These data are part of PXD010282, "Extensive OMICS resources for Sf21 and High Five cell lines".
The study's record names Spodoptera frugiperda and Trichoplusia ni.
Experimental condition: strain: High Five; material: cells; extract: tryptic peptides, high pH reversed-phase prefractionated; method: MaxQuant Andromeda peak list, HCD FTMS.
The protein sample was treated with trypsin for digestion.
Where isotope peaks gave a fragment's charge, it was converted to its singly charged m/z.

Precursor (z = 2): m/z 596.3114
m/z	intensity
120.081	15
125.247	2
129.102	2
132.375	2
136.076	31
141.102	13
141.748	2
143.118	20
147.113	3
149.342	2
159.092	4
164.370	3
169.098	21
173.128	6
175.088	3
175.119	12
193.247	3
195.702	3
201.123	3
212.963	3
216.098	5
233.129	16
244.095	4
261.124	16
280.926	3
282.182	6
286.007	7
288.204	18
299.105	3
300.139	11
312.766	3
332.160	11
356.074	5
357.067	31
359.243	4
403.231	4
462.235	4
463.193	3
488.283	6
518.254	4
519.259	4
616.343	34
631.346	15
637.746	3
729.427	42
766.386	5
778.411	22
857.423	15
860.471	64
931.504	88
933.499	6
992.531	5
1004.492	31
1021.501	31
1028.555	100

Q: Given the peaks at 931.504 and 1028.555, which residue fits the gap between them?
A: The interval measures 97.051 and matches proline (P), residue mass 97.053.

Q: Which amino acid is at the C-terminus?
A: Arginine, R.

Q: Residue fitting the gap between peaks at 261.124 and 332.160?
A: The two peaks differ by 71.036; this matches alanine (A), residue mass 71.037.

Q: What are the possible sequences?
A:
1. YPAMLQELAR (0.99)

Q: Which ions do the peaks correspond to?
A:
| m/z | ion |
|---|---|
| 1028.555 | y9 |
| 931.504 | y8 |
| 860.471 | y7 |
| 729.427 | y6 |
| 616.343 | y5 |
| 136.076 | Imm-Y |
| 169.098 | int. PA |
| 261.124 | b2 |
| 233.129 | a2 |
| 141.102 | int. PA-CO |
| 175.119 | y1 |
| 300.139 | int. PAM |
| 332.160 | b3 |
| 488.283 | y4 |
| 359.243 | y3 |

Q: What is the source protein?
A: SFRICE_004597 (SFRICE_004597, A0A2H1WNH8, Spodoptera frugiperda), residues 223 to 232 (shared; other genes: 2).

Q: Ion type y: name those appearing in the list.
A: y1, y3, y4, y5, y6, y7, y8 and y9.

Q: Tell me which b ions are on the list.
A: b2 and b3.